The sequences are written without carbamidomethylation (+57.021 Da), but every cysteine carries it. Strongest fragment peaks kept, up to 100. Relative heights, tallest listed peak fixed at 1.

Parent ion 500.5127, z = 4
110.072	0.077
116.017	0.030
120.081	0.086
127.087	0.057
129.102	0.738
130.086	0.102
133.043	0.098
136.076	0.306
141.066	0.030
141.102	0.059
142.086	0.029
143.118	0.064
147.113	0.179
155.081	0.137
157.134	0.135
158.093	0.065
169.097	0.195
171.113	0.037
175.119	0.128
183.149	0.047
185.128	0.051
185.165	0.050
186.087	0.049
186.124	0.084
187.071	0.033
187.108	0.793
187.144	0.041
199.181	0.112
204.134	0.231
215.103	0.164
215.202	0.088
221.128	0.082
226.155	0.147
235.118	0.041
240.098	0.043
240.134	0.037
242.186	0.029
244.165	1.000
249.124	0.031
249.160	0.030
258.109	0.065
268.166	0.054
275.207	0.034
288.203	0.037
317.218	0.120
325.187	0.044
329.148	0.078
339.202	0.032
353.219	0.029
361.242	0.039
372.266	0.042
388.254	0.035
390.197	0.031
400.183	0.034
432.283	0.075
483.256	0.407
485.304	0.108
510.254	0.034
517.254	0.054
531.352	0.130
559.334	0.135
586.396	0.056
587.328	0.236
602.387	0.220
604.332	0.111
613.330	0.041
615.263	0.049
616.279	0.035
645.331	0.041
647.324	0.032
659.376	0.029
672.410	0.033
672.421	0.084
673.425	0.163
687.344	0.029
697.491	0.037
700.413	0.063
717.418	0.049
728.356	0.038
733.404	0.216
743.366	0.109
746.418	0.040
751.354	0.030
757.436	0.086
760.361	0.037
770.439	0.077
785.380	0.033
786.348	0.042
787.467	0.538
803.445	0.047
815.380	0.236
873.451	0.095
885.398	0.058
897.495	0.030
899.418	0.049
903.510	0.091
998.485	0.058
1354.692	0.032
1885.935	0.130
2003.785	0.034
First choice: IIRDDN[Deamidated]GNVKLDCPAIGK
Certainty: 98%
Next best: none
Modifications: deamidation on N6 | Formula: C84H143N25O29S | Theoretical neutral mass: 1998.0204 Da | Precursor error: +0.6 ppm | Intensity explained: 30% | Backbone bonds with an ion: 14 of 17 | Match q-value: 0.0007 | From protein: Uncharacterized protein (LOC100825296, I1HKJ4) | Protein positions: 136-153 | Species: Brachypodium distachyon | Neutral mass: 1998.022 Da | Residues whose order the peaks leave open: I2-D5
Matched peaks: 129.102 -> y1-H2O; 130.086 -> y1-NH3; 133.043 -> imm. C(cam); 147.113 -> y1; 186.124 -> y2-H2O; 187.108 -> y2-NH3; 199.181 -> a2; 204.134 -> y2; 317.218 -> y3; 339.202 -> PAIG internal; 388.254 -> y4; 485.304 -> y5; 613.330 -> b5; 645.331 -> y6; 728.356 -> b6; 760.361 -> y7; 785.380 -> b7; 873.451 -> y8; 899.418 -> b8; 998.485 -> b9; 1354.692 -> b12; 1885.935 -> y17

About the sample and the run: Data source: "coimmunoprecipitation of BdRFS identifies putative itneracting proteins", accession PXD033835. Sample origin: Brachypodium distachyon. Sample details: material: leaf; health: healthy; extract: co-immunoprecipitation eluate, in-gel trypsin digest. The peptides result from digestion with trypsin. Instrument used: Q Exactive HF. These are deconvoluted peaks, so an ion of higher charge, the precursor included, can appear at its 1+ m/z.